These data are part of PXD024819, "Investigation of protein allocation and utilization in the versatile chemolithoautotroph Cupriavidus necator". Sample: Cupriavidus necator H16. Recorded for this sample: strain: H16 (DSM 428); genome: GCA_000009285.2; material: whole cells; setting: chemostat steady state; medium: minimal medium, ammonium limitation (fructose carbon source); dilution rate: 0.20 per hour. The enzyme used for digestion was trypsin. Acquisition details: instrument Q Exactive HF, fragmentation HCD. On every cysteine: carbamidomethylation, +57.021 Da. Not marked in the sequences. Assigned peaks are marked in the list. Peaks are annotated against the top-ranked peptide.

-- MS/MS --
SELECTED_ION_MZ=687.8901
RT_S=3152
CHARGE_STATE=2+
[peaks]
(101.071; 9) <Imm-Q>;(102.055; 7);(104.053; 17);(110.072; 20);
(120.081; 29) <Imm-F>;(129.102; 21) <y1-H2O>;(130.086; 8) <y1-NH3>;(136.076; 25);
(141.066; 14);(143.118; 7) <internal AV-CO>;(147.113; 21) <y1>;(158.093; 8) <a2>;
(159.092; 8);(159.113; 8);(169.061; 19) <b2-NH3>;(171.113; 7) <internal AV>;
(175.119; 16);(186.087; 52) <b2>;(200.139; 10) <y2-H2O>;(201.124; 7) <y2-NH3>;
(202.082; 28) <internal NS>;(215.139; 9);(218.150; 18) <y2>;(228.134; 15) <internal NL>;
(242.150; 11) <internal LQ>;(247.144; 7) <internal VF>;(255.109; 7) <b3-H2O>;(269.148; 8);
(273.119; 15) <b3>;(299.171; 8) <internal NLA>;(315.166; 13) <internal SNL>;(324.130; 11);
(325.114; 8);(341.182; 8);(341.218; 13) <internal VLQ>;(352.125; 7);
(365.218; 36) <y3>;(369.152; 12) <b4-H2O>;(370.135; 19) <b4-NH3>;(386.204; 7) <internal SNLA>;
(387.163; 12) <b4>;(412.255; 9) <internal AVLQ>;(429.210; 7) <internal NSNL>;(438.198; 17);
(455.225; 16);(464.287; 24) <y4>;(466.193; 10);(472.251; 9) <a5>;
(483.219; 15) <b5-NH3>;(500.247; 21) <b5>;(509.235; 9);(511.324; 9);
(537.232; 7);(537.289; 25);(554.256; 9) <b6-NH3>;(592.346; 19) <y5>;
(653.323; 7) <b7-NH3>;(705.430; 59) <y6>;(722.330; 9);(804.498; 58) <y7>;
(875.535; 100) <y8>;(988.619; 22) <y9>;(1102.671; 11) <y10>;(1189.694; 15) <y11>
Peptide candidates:
1) ANSNLAVLQVFAK [0.99]
Modified residues: none; Monoisotopic mass: 1373.7667 Da; Precursor error: -0.8 ppm; Explained intensity: 75%; Bond coverage: 11 of 12; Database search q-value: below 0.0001; Neutral mass: 1373.766 Da